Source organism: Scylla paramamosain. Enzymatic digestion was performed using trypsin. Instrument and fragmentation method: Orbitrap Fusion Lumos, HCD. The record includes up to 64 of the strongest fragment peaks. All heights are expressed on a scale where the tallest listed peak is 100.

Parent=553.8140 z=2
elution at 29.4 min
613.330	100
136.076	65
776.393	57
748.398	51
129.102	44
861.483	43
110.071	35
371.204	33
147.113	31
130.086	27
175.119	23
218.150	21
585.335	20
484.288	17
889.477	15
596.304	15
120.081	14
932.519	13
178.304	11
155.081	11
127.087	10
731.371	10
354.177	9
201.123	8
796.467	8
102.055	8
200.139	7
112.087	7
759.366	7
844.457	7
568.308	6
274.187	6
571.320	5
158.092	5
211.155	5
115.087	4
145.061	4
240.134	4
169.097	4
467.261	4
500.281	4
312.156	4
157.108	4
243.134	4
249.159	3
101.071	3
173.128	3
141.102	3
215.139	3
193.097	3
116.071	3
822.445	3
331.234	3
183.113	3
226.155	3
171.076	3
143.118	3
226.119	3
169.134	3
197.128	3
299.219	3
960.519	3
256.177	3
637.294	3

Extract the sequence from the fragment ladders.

Precursor m/z 553.8140 at 2+ works out to 1105.613 Da neutral mass.

y ions, from the C-terminus, starting at water plus a proton (19.018):
y1 147.113: +128.095 = K
y2 218.150: +71.037 = A
y3 331.234: +113.084 = L/I
From the end of the y ladder to the whole peptide (MH+): 775.39 = residues left unassigned

The b series goes from the N-terminus, and its starting value is a proton (1.007):
b2 256.177: +255.170 = a gap that fits R + V (order open)
b3 371.204: +115.027 = D
b4 484.288: +113.084 = L/I
b5 613.330: +129.042 = E
b6 776.393: +163.063 = Y
b7 889.477: +113.084 = L/I
b8 960.519: +71.042 = A
End of the b ladder to MH+ - H2O: 128.09 = K

The steps fix [255.170 Da]DLEYLAK, where a mass stands for residues that they leave open. Read L as L or I.

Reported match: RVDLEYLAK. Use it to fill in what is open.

255.170 = RV (calculated 255.170)
The whole peptide comes to 1105.613 Da, against 1105.613 measured.

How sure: very high
Fragment matches: [(102.055, "imm E"), (112.087, "imm R-NH3"), (129.102, "y(1)-H2O"), (130.086, "y(1)-NH3"), (136.076, "imm Y"), (147.113, "y(1)"), (200.139, "y(2)-H2O"), (201.123, "y(2)-NH3"), (215.139, "int. LE-CO"), (218.150, "y(2)"), (243.134, "int. LE"), (256.177, "b(2)"), (331.234, "y(3)"), (354.177, "b(3)-NH3"), (371.204, "b(3)"), (467.261, "b(4)-NH3"), (484.288, "b(4)"), (585.335, "a(5)"), (596.304, "b(5)-NH3"), (613.330, "b(5)"), (748.398, "a(6)"), (759.366, "b(6)-NH3"), (776.393, "b(6)"), (861.483, "a(7)"), (889.477, "b(7)"), (932.519, "a(8)"), (960.519, "b(8)")]